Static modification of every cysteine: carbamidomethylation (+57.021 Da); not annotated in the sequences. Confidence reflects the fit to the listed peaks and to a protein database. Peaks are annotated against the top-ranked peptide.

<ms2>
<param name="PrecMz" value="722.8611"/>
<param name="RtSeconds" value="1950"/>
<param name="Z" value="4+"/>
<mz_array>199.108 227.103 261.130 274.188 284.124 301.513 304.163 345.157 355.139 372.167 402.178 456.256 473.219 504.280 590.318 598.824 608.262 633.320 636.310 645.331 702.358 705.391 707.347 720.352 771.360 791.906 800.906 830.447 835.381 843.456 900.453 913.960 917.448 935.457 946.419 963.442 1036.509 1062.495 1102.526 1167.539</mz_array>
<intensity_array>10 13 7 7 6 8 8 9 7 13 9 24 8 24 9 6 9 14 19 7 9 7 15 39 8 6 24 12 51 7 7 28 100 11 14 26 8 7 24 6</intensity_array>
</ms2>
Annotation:
- y_2, 304.163
- y_4, 504.280
- y_5, 633.320
- y_6, 720.352
- y_7, 835.381
- y_8, 963.442
- y_9, 1062.495
- b_5, 645.331
- b_6, 702.358
- b_7, 830.447
- b_11^2+, 598.824
- b_15^2+, 800.906
- b_17^2+, 913.960
- y_8-NH3, 946.419
- y_8-H2O^2+, 473.219
- b_11-NH3^2+, 590.318
- b_15-H2O^2+, 791.906
- int(PT), 199.108
- int(PE), 227.103
- int(GPE), 284.124
Plausible peptides:
1) RPEYVGKPAPTPYSGPEVQDSETVER, probability 0.90
Chemical formula: C126H194N34O44 | Calculated monoisotopic mass: 2887.3988 Da | Share of listed intensity explained: 51% | Backbone bonds with an ion: 12 of 25 | Measured neutral mass: 2887.415 Da | Residues whose order the peaks leave open: R1-V5, P8-T11, P12-G15, P16-E17, T23-V24, E25-R26

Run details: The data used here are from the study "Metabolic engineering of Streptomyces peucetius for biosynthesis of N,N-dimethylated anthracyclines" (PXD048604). The sample was taken from Streptomyces peucetius subsp. caesius. Peptides were generated by digestion with trypsin. Which instrument and fragmentation? Q Exactive HF and HCD.